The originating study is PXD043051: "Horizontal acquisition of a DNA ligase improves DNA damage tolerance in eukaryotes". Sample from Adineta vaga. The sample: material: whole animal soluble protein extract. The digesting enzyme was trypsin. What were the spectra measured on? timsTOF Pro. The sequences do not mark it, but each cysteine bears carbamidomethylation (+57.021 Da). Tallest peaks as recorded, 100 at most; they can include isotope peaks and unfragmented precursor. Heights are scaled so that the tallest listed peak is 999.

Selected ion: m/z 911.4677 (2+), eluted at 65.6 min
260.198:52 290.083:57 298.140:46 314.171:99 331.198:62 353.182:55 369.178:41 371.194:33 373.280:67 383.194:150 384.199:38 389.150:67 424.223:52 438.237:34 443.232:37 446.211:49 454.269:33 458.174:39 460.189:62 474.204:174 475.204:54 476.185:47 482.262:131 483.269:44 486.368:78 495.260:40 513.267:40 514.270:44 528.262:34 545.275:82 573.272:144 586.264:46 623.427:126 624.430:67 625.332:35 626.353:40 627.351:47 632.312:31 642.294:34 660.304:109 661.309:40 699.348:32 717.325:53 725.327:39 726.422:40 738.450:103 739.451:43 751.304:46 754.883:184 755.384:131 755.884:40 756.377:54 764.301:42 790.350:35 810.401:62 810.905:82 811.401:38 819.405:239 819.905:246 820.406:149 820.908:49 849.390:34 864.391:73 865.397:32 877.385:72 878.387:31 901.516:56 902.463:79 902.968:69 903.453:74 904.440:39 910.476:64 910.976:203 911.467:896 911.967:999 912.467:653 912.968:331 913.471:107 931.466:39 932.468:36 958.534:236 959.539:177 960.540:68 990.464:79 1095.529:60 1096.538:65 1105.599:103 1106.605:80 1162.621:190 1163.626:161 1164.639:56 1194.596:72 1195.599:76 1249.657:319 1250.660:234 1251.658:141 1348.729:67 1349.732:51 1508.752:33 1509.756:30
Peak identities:
  260.20 y2+ +LK
  373.28 y3+ +I
  486.37 y4+ +L
  623.43 y5+ +H
  738.45 y6+ +D
  901.52 y7+ +Y
  958.53 y8+ +G
  1105.60 y9+ +F
  1162.62 y10+ +G
  1249.66 y11+ +S
  625.33 y11++
  1348.73 y12+ +V
  1508.75 y13+ +C
  754.88 y13++
  819.41 y14++ +E
  314.17 b3+ +AIE
  474.20 b4+ +C
  573.27 b5+ +V
  660.30 b6+ +S
  717.33 b7+ +G
  864.39 b8+ +F
  725.33 b13++
  810.40 y14-H2O++
  642.29 b6-H2O+
  545.28 a5+
  632.31 a6+
  902.46 parent-H2O++
  911.47 parent++
  290.08 int EC
  389.15 int ECV
  476.19 int ECVS
  475.20 b4+ M+1
  624.43 y5+ M+1
  661.31 b6+ M+1
  739.45 y6+ M+1
  755.38 y13++ M+1
  755.88 y13++ M+2
  810.91 y14-H2O++ M+1
  811.40 y14-H2O++ M+2
  819.91 y14++ M+1
  820.41 y14++ M+2
  820.91 y14++ M+3
  865.40 b8+ M+1
  902.97 parent-H2O++ M+1
  911.97 parent++ M+1
  912.47 parent++ M+2
  912.97 parent++ M+3
  959.54 y8+ M+1
  960.54 y8+ M+2
  1106.61 y9+ M+1
  1163.63 y10+ M+1
  1164.64 y10+ M+2
  1250.66 y11+ M+1
  1251.66 y11+ M+2
  1349.73 y12+ M+1
  1509.76 y13+ M+1
What it could be:
#1 AIECVSGFGYDHLILK	confident
PTMs: only the fixed ones; Monoisotopic mass: 1820.9131 Da; Intensity explained: 76%; Bond coverage: 13 of 15; Stretches of unproven order: A1-I2, L15-K16